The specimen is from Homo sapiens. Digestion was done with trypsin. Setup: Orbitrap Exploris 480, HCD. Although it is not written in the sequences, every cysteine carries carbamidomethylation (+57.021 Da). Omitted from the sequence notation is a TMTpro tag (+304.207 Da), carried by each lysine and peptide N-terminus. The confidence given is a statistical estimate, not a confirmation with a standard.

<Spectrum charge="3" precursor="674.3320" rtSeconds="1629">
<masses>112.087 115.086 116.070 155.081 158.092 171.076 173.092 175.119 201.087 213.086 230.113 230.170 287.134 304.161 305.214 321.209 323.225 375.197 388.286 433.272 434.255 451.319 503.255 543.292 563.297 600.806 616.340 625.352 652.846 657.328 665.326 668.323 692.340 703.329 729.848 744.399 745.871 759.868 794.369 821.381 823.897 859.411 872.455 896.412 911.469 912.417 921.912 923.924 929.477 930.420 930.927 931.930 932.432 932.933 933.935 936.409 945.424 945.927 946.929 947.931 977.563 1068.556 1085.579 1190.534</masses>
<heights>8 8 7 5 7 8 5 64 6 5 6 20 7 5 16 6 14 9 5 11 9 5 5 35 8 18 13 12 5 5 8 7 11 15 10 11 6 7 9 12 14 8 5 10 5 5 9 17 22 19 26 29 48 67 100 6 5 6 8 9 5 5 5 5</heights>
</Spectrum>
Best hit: EEEEDRGQQLQAER - very strong, 99%
PTMs: only the fixed ones | Calculated mass: 2019.9782 Da | Intensity explained: 43% | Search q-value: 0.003 | Protein match: Myosin-11 (MYH11, P35749) | Species: Homo sapiens | Precursor neutral mass: 2019.974 Da | Termini: one end was not made by the enzyme
Assignments:
175.119	y1
304.161	y2
375.197	y3
503.255	y4
616.340	y5
744.399	y6
872.455	y7
929.477	y8
1085.579	y9
543.292	y9^2+
600.806	y10^2+
665.326	y11^2+
729.848	y12^2+
794.369	y13^2+
434.255	b1
563.297	b2
692.340	b3
821.381	b4
936.409	b5
703.329	b9^2+
759.868	b10^2+
823.897	b11^2+
859.411	b12^2+
158.092	y1-NH3
287.134	y2-NH3
911.469	y8-H2O
1068.556	y9-NH3
668.323	precursor-H2O^3+
173.092	internal AE-CO
201.087	internal AE
112.087	immonium R-NH3
305.214	intact tag